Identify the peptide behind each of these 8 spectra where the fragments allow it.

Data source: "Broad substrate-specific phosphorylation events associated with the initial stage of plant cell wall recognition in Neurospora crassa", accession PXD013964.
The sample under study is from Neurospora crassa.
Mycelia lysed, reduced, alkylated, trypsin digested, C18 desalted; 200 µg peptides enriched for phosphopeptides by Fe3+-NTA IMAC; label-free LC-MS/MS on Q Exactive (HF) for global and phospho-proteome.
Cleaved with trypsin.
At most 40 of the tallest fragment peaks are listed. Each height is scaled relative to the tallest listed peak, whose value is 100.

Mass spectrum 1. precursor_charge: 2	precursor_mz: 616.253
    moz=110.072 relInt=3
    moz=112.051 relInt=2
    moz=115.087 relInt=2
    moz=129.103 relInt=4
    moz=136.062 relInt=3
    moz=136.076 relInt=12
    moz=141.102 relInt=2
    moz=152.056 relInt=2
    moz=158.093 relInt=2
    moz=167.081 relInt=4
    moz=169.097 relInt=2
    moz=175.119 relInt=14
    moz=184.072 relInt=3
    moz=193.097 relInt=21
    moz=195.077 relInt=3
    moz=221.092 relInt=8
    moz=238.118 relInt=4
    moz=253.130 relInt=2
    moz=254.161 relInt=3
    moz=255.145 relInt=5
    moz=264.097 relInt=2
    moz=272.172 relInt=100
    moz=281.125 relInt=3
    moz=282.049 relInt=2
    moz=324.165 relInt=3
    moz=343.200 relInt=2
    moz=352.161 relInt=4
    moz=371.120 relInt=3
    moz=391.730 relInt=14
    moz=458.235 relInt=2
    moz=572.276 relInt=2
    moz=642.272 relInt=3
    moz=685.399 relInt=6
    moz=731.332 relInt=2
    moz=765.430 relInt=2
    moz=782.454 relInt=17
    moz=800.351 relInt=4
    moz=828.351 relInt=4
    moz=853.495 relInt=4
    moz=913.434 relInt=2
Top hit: GYLS(+79.97)GTDADPR
Match probability: 98%
Peak labels:
    moz=110.072 relInt=3 annotation=?
    moz=112.051 relInt=2 annotation=?
    moz=115.087 relInt=2 annotation=?
    moz=129.103 relInt=4 annotation=?
    moz=136.062 relInt=3 annotation=?
    moz=136.076 relInt=12 annotation=immonium Y
    moz=141.102 relInt=2 annotation=?
    moz=152.056 relInt=2 annotation=?
    moz=158.093 relInt=2 annotation=y1-17
    moz=167.081 relInt=4 annotation=?
    moz=169.097 relInt=2 annotation=?
    moz=175.119 relInt=14 annotation=y1
    moz=184.072 relInt=3 annotation=?
    moz=193.097 relInt=21 annotation=a2
    moz=195.077 relInt=3 annotation=?
    moz=221.092 relInt=8 annotation=b2
    moz=238.118 relInt=4 annotation=?
    moz=253.130 relInt=2 annotation=?
    moz=254.161 relInt=3 annotation=y2-18
    moz=255.145 relInt=5 annotation=y2-17
    moz=264.097 relInt=2 annotation=?
    moz=272.172 relInt=100 annotation=y2
    moz=281.125 relInt=3 annotation=?
    moz=282.049 relInt=2 annotation=?
    moz=324.165 relInt=3 annotation=?
    moz=343.200 relInt=2 annotation=?
    moz=352.161 relInt=4 annotation=?
    moz=371.120 relInt=3 annotation=?
    moz=391.730 relInt=14 annotation=?
    moz=458.235 relInt=2 annotation=y4
    moz=572.276 relInt=2 annotation=?
    moz=642.272 relInt=3 annotation=?
    moz=685.399 relInt=6 annotation=?
    moz=731.332 relInt=2 annotation=y7
    moz=765.430 relInt=2 annotation=?
    moz=782.454 relInt=17 annotation=?
    moz=800.351 relInt=4 annotation=y8-98
    moz=828.351 relInt=4 annotation=?
    moz=853.495 relInt=4 annotation=?
    moz=913.434 relInt=2 annotation=y9-98

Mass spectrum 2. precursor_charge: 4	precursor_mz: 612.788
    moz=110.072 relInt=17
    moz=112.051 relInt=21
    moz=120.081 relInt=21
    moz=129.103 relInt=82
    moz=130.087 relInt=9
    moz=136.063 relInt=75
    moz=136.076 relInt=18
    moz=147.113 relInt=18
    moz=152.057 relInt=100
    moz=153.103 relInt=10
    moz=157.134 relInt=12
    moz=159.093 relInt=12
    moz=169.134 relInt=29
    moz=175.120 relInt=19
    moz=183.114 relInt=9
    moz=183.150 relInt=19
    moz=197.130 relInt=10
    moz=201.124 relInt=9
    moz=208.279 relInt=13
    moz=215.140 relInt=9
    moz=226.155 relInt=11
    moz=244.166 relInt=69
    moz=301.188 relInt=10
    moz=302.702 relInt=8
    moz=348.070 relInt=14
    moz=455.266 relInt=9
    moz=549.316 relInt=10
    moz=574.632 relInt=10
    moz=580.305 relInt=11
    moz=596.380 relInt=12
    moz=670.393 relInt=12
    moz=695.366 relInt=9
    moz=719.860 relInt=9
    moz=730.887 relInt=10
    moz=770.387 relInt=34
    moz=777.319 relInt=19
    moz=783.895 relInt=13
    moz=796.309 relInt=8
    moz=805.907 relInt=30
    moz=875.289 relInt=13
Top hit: RYSDS(+79.97)ADIAIERPASTYPMPK
Match probability: 50%
Runners-up: RYS(+79.97)DSADIAIERPASTYPMPK (40%)
Positional isomers that this scan does not fully resolve.
Peak labels, assuming the first:
    moz=110.072 relInt=17 annotation=?
    moz=112.051 relInt=21 annotation=?
    moz=120.081 relInt=21 annotation=?
    moz=129.103 relInt=82 annotation=y1-18
    moz=130.087 relInt=9 annotation=y1-17
    moz=136.063 relInt=75 annotation=?
    moz=136.076 relInt=18 annotation=immonium Y
    moz=147.113 relInt=18 annotation=y1
    moz=152.057 relInt=100 annotation=?
    moz=153.103 relInt=10 annotation=?
    moz=157.134 relInt=12 annotation=?
    moz=159.093 relInt=12 annotation=?
    moz=169.134 relInt=29 annotation=?
    moz=175.120 relInt=19 annotation=?
    moz=183.114 relInt=9 annotation=?
    moz=183.150 relInt=19 annotation=?
    moz=197.130 relInt=10 annotation=?
    moz=201.124 relInt=9 annotation=?
    moz=208.279 relInt=13 annotation=?
    moz=215.140 relInt=9 annotation=?
    moz=226.155 relInt=11 annotation=y2-18
    moz=244.166 relInt=69 annotation=y2
    moz=301.188 relInt=10 annotation=?
    moz=302.702 relInt=8 annotation=?
    moz=348.070 relInt=14 annotation=?
    moz=455.266 relInt=9 annotation=?
    moz=549.316 relInt=10 annotation=?
    moz=574.632 relInt=10 annotation=?
    moz=580.305 relInt=11 annotation=?
    moz=596.380 relInt=12 annotation=?
    moz=670.393 relInt=12 annotation=?
    moz=695.366 relInt=9 annotation=y12^2+
    moz=719.860 relInt=9 annotation=?
    moz=730.887 relInt=10 annotation=y13^2+
    moz=770.387 relInt=34 annotation=?
    moz=777.319 relInt=19 annotation=b7-98
    moz=783.895 relInt=13 annotation=?
    moz=796.309 relInt=8 annotation=?
    moz=805.907 relInt=30 annotation=?
    moz=875.289 relInt=13 annotation=b7

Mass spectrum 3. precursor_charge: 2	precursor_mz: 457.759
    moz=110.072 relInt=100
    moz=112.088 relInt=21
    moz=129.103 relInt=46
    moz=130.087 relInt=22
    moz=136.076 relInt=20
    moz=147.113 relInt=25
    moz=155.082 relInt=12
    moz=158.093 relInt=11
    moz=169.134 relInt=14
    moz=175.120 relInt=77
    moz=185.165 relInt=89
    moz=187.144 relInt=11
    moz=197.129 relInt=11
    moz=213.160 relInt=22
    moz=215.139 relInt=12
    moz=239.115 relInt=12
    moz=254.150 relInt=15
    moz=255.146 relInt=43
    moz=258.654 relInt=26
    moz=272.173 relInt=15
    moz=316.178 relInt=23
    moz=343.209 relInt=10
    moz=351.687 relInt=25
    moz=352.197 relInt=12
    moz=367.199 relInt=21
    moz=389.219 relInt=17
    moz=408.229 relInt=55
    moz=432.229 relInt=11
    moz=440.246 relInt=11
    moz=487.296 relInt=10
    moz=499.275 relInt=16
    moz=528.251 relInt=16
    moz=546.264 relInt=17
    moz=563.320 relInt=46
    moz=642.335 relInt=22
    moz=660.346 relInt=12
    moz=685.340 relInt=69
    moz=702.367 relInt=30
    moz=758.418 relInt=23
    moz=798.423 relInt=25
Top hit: LTHPVGYK
Match probability: 99%
Peak labels:
    moz=110.072 relInt=100 annotation=immonium H
    moz=112.088 relInt=21 annotation=?
    moz=129.103 relInt=46 annotation=y1-18
    moz=130.087 relInt=22 annotation=y1-17
    moz=136.076 relInt=20 annotation=immonium Y
    moz=147.113 relInt=25 annotation=y1
    moz=155.082 relInt=12 annotation=?
    moz=158.093 relInt=11 annotation=?
    moz=169.134 relInt=14 annotation=?
    moz=175.120 relInt=77 annotation=?
    moz=185.165 relInt=89 annotation=?
    moz=187.144 relInt=11 annotation=a2
    moz=197.129 relInt=11 annotation=b2-18
    moz=213.160 relInt=22 annotation=?
    moz=215.139 relInt=12 annotation=b2
    moz=239.115 relInt=12 annotation=?
    moz=254.150 relInt=15 annotation=int(PVG)
    moz=255.146 relInt=43 annotation=?
    moz=258.654 relInt=26 annotation=?
    moz=272.173 relInt=15 annotation=?
    moz=316.178 relInt=23 annotation=?
    moz=343.209 relInt=10 annotation=?
    moz=351.687 relInt=25 annotation=?
    moz=352.197 relInt=12 annotation=b3
    moz=367.199 relInt=21 annotation=y3
    moz=389.219 relInt=17 annotation=?
    moz=408.229 relInt=55 annotation=?
    moz=432.229 relInt=11 annotation=?
    moz=440.246 relInt=11 annotation=?
    moz=487.296 relInt=10 annotation=?
    moz=499.275 relInt=16 annotation=?
    moz=528.251 relInt=16 annotation=?
    moz=546.264 relInt=17 annotation=?
    moz=563.320 relInt=46 annotation=y5
    moz=642.335 relInt=22 annotation=?
    moz=660.346 relInt=12 annotation=?
    moz=685.340 relInt=69 annotation=?
    moz=702.367 relInt=30 annotation=?
    moz=758.418 relInt=23 annotation=?
    moz=798.423 relInt=25 annotation=?

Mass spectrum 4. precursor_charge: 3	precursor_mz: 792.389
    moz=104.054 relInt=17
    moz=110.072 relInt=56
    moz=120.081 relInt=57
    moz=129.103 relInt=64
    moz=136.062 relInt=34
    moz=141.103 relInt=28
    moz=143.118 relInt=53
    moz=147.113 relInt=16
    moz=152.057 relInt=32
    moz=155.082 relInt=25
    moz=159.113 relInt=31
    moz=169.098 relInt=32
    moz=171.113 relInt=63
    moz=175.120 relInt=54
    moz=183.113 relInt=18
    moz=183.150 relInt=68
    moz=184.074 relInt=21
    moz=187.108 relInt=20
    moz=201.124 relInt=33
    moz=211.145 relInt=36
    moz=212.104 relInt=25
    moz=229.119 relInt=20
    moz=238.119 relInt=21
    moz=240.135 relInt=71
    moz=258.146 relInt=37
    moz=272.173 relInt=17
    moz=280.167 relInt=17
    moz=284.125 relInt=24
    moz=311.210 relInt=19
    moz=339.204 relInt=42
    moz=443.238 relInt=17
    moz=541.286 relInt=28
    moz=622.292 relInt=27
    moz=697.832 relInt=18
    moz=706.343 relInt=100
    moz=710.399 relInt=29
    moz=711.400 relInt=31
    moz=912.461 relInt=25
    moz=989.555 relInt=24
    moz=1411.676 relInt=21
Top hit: GLSVLDAPLPAS(+79.97)FDSNGISHAAR
Match probability: 75%
Runners-up: GLSVLDAPLPASFDS(+79.97)NGISHAAR (10%)
Positional isomers that this scan does not fully resolve.
Peak labels, assuming the first:
    moz=104.054 relInt=17 annotation=?
    moz=110.072 relInt=56 annotation=immonium H
    moz=120.081 relInt=57 annotation=immonium F
    moz=129.103 relInt=64 annotation=?
    moz=136.062 relInt=34 annotation=?
    moz=141.103 relInt=28 annotation=int(AP-28)
    moz=143.118 relInt=53 annotation=a2
    moz=147.113 relInt=16 annotation=?
    moz=152.057 relInt=32 annotation=?
    moz=155.082 relInt=25 annotation=?
    moz=159.113 relInt=31 annotation=int(SV-28)
    moz=169.098 relInt=32 annotation=int(AP)
    moz=171.113 relInt=63 annotation=b2
    moz=175.120 relInt=54 annotation=y1
    moz=183.113 relInt=18 annotation=int(LS-18)
    moz=183.150 relInt=68 annotation=int(PL-28)
    moz=184.074 relInt=21 annotation=?
    moz=187.108 relInt=20 annotation=int(SV)
    moz=201.124 relInt=33 annotation=int(LS)
    moz=211.145 relInt=36 annotation=int(PL)
    moz=212.104 relInt=25 annotation=?
    moz=229.119 relInt=20 annotation=int(LD)
    moz=238.119 relInt=21 annotation=?
    moz=240.135 relInt=71 annotation=b3-18
    moz=258.146 relInt=37 annotation=b3
    moz=272.173 relInt=17 annotation=?
    moz=280.167 relInt=17 annotation=?
    moz=284.125 relInt=24 annotation=int(DAP)
    moz=311.210 relInt=19 annotation=?
    moz=339.204 relInt=42 annotation=b4-18
    moz=443.238 relInt=17 annotation=?
    moz=541.286 relInt=28 annotation=y5
    moz=622.292 relInt=27 annotation=y12-98^2+
    moz=697.832 relInt=18 annotation=?
    moz=706.343 relInt=100 annotation=y14-98^2+
    moz=710.399 relInt=29 annotation=?
    moz=711.400 relInt=31 annotation=y7
    moz=912.461 relInt=25 annotation=y9
    moz=989.555 relInt=24 annotation=?
    moz=1411.676 relInt=21 annotation=y14-98

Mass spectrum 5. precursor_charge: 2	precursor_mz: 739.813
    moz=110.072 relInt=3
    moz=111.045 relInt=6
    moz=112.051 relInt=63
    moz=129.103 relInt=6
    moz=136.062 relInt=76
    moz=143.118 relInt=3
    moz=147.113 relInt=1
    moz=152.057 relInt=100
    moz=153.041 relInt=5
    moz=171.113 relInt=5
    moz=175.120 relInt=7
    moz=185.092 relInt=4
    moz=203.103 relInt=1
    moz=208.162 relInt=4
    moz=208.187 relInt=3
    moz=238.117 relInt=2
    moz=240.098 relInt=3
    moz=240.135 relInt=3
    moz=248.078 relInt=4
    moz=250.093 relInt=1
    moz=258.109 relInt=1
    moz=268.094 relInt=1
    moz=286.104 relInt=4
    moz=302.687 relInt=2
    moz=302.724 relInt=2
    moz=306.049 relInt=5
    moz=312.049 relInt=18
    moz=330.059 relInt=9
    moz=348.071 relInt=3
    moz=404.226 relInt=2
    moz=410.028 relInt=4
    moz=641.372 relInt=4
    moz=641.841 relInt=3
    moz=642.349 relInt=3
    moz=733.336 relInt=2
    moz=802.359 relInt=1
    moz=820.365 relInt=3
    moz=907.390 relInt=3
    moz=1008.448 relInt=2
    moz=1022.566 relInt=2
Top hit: VATTTSSS(+79.97)MEAASR
Match probability: 50%
Runners-up: VATTTSS(+79.97)SMEAASR (20%); VATTTS(+79.97)SSMEAASR (10%)
Positional isomers that this scan does not fully resolve.
Peak labels, assuming the first:
    moz=110.072 relInt=3 annotation=?
    moz=111.045 relInt=6 annotation=?
    moz=112.051 relInt=63 annotation=?
    moz=129.103 relInt=6 annotation=?
    moz=136.062 relInt=76 annotation=?
    moz=143.118 relInt=3 annotation=a2
    moz=147.113 relInt=1 annotation=?
    moz=152.057 relInt=100 annotation=?
    moz=153.041 relInt=5 annotation=?
    moz=171.113 relInt=5 annotation=b2
    moz=175.120 relInt=7 annotation=y1
    moz=185.092 relInt=4 annotation=?
    moz=203.103 relInt=1 annotation=?
    moz=208.162 relInt=4 annotation=?
    moz=208.187 relInt=3 annotation=?
    moz=238.117 relInt=2 annotation=?
    moz=240.098 relInt=3 annotation=?
    moz=240.135 relInt=3 annotation=?
    moz=248.078 relInt=4 annotation=?
    moz=250.093 relInt=1 annotation=?
    moz=258.109 relInt=1 annotation=?
    moz=268.094 relInt=1 annotation=?
    moz=286.104 relInt=4 annotation=?
    moz=302.687 relInt=2 annotation=?
    moz=302.724 relInt=2 annotation=?
    moz=306.049 relInt=5 annotation=?
    moz=312.049 relInt=18 annotation=?
    moz=330.059 relInt=9 annotation=?
    moz=348.071 relInt=3 annotation=?
    moz=404.226 relInt=2 annotation=y4
    moz=410.028 relInt=4 annotation=?
    moz=641.372 relInt=4 annotation=?
    moz=641.841 relInt=3 annotation=?
    moz=642.349 relInt=3 annotation=?
    moz=733.336 relInt=2 annotation=y7-98
    moz=802.359 relInt=1 annotation=?
    moz=820.365 relInt=3 annotation=y8-98
    moz=907.390 relInt=3 annotation=y9-98
    moz=1008.448 relInt=2 annotation=y10-98
    moz=1022.566 relInt=2 annotation=?

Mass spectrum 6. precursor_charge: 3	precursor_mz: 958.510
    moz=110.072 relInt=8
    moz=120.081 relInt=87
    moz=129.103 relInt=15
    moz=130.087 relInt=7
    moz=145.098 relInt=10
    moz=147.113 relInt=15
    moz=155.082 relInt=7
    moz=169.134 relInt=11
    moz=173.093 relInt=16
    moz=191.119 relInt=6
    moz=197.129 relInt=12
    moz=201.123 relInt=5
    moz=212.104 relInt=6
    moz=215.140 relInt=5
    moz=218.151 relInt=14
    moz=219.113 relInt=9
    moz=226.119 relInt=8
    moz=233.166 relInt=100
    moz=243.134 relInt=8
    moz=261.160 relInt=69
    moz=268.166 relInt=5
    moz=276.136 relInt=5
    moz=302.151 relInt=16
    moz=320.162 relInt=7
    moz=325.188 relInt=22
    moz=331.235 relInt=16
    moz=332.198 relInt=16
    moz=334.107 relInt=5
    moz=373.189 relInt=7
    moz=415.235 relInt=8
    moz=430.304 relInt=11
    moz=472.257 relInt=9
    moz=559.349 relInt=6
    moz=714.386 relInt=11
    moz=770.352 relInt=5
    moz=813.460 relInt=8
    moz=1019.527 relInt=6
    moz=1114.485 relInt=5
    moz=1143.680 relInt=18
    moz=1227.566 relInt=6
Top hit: LFATAGTADFLQEHDIPVQFLEVLAK
Match probability: 90%
Peak labels:
    moz=110.072 relInt=8 annotation=immonium H
    moz=120.081 relInt=87 annotation=immonium F
    moz=129.103 relInt=15 annotation=y1-18
    moz=130.087 relInt=7 annotation=y1-17
    moz=145.098 relInt=10 annotation=int(AT-28)
    moz=147.113 relInt=15 annotation=y1
    moz=155.082 relInt=7 annotation=int(AT-18)
    moz=169.134 relInt=11 annotation=int(PV-28)
    moz=173.093 relInt=16 annotation=int(AT)
    moz=191.119 relInt=6 annotation=int(FA-28)
    moz=197.129 relInt=12 annotation=int(PV)
    moz=201.123 relInt=5 annotation=y2-17
    moz=212.104 relInt=6 annotation=?
    moz=215.140 relInt=5 annotation=int(LE-28)
    moz=218.151 relInt=14 annotation=y2
    moz=219.113 relInt=9 annotation=int(FA)
    moz=226.119 relInt=8 annotation=?
    moz=233.166 relInt=100 annotation=a2
    moz=243.134 relInt=8 annotation=int(LE)
    moz=261.160 relInt=69 annotation=b2
    moz=268.166 relInt=5 annotation=?
    moz=276.136 relInt=5 annotation=int(QF)
    moz=302.151 relInt=16 annotation=int(FAT-18)
    moz=320.162 relInt=7 annotation=int(FAT)
    moz=325.188 relInt=22 annotation=int(PVQ)
    moz=331.235 relInt=16 annotation=y3
    moz=332.198 relInt=16 annotation=b3
    moz=334.107 relInt=5 annotation=?
    moz=373.189 relInt=7 annotation=?
    moz=415.235 relInt=8 annotation=b4-18
    moz=430.304 relInt=11 annotation=y4
    moz=472.257 relInt=9 annotation=int(PVQF)
    moz=559.349 relInt=6 annotation=y5
    moz=714.386 relInt=11 annotation=int(PVQFLE)
    moz=770.352 relInt=5 annotation=?
    moz=813.460 relInt=8 annotation=?
    moz=1019.527 relInt=6 annotation=?
    moz=1114.485 relInt=5 annotation=?
    moz=1143.680 relInt=18 annotation=y10
    moz=1227.566 relInt=6 annotation=?

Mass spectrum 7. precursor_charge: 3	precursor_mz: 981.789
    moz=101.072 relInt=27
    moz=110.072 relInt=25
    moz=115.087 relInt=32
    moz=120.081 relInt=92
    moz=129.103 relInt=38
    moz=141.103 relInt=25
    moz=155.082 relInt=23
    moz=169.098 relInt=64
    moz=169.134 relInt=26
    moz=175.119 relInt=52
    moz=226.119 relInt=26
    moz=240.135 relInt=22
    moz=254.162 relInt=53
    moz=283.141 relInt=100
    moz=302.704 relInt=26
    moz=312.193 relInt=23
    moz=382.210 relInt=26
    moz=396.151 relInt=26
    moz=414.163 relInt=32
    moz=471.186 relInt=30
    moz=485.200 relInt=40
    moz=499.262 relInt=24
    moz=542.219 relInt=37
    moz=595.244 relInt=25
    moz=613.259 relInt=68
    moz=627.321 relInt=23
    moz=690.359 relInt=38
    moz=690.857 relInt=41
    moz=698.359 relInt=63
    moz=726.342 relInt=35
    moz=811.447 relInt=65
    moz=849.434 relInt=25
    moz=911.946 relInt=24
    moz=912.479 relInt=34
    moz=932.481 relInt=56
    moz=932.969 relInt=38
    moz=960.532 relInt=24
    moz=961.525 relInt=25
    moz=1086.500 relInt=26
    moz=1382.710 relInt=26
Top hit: AASS(+79.97)DAGAIFSSTPAFGEGNTLLAQTNHK
Match probability: 50%
Runners-up: AAS(+79.97)SDAGAIFSSTPAFGEGNTLLAQTNHK (35%)
Positional isomers that this scan does not fully resolve.
Peak labels, assuming the first:
    moz=101.072 relInt=27 annotation=immonium Q
    moz=110.072 relInt=25 annotation=immonium H
    moz=115.087 relInt=32 annotation=a2
    moz=120.081 relInt=92 annotation=immonium F
    moz=129.103 relInt=38 annotation=y1-18
    moz=141.103 relInt=25 annotation=?
    moz=155.082 relInt=23 annotation=?
    moz=169.098 relInt=64 annotation=?
    moz=169.134 relInt=26 annotation=?
    moz=175.119 relInt=52 annotation=?
    moz=226.119 relInt=26 annotation=?
    moz=240.135 relInt=22 annotation=?
    moz=254.162 relInt=53 annotation=?
    moz=283.141 relInt=100 annotation=?
    moz=302.704 relInt=26 annotation=?
    moz=312.193 relInt=23 annotation=?
    moz=382.210 relInt=26 annotation=?
    moz=396.151 relInt=26 annotation=?
    moz=414.163 relInt=32 annotation=b5-98
    moz=471.186 relInt=30 annotation=?
    moz=485.200 relInt=40 annotation=b6-98
    moz=499.262 relInt=24 annotation=y4
    moz=542.219 relInt=37 annotation=b7-98
    moz=595.244 relInt=25 annotation=?
    moz=613.259 relInt=68 annotation=b8-98
    moz=627.321 relInt=23 annotation=y5
    moz=690.359 relInt=38 annotation=?
    moz=690.857 relInt=41 annotation=?
    moz=698.359 relInt=63 annotation=y6
    moz=726.342 relInt=35 annotation=b9-98
    moz=811.447 relInt=65 annotation=y7
    moz=849.434 relInt=25 annotation=y16^2+
    moz=911.946 relInt=24 annotation=?
    moz=912.479 relInt=34 annotation=?
    moz=932.481 relInt=56 annotation=?
    moz=932.969 relInt=38 annotation=?
    moz=960.532 relInt=24 annotation=?
    moz=961.525 relInt=25 annotation=?
    moz=1086.500 relInt=26 annotation=?
    moz=1382.710 relInt=26 annotation=y13

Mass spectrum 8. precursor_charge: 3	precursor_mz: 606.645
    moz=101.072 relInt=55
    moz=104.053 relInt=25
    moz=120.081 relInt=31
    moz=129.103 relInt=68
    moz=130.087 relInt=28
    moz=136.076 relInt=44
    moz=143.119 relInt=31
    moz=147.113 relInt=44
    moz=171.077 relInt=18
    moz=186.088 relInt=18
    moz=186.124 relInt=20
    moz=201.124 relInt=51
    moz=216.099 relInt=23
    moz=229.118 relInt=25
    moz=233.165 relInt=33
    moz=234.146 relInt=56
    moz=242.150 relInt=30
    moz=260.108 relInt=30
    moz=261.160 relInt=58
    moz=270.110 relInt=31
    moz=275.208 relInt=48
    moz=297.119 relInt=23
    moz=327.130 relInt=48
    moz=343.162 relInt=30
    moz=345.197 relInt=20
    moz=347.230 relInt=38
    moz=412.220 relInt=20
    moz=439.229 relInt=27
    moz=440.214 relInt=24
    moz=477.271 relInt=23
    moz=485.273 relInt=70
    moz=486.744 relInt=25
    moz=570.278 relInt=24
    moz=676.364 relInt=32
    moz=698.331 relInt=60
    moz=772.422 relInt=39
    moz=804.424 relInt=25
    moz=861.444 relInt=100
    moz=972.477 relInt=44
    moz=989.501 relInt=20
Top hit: QSAGLMAGLQGGAAQSDKK
Match probability: 90%
Peak labels:
    moz=101.072 relInt=55 annotation=a1
    moz=104.053 relInt=25 annotation=immonium M
    moz=120.081 relInt=31 annotation=?
    moz=129.103 relInt=68 annotation=y1-18
    moz=130.087 relInt=28 annotation=y1-17
    moz=136.076 relInt=44 annotation=?
    moz=143.119 relInt=31 annotation=?
    moz=147.113 relInt=44 annotation=y1
    moz=171.077 relInt=18 annotation=?
    moz=186.088 relInt=18 annotation=int(QG)
    moz=186.124 relInt=20 annotation=?
    moz=201.124 relInt=51 annotation=?
    moz=216.099 relInt=23 annotation=b2
    moz=229.118 relInt=25 annotation=?
    moz=233.165 relInt=33 annotation=?
    moz=234.146 relInt=56 annotation=?
    moz=242.150 relInt=30 annotation=int(LQ)
    moz=260.108 relInt=30 annotation=int(MAG)
    moz=261.160 relInt=58 annotation=?
    moz=270.110 relInt=31 annotation=b3-17
    moz=275.208 relInt=48 annotation=y2
    moz=297.119 relInt=23 annotation=?
    moz=327.130 relInt=48 annotation=b4-17
    moz=343.162 relInt=30 annotation=?
    moz=345.197 relInt=20 annotation=?
    moz=347.230 relInt=38 annotation=?
    moz=412.220 relInt=20 annotation=?
    moz=439.229 relInt=27 annotation=b5-18
    moz=440.214 relInt=24 annotation=b5-17
    moz=477.271 relInt=23 annotation=y4
    moz=485.273 relInt=70 annotation=?
    moz=486.744 relInt=25 annotation=y10-17^2+
    moz=570.278 relInt=24 annotation=?
    moz=676.364 relInt=32 annotation=y6
    moz=698.331 relInt=60 annotation=b8-18
    moz=772.422 relInt=39 annotation=?
    moz=804.424 relInt=25 annotation=y8
    moz=861.444 relInt=100 annotation=y9
    moz=972.477 relInt=44 annotation=y10-17
    moz=989.501 relInt=20 annotation=y10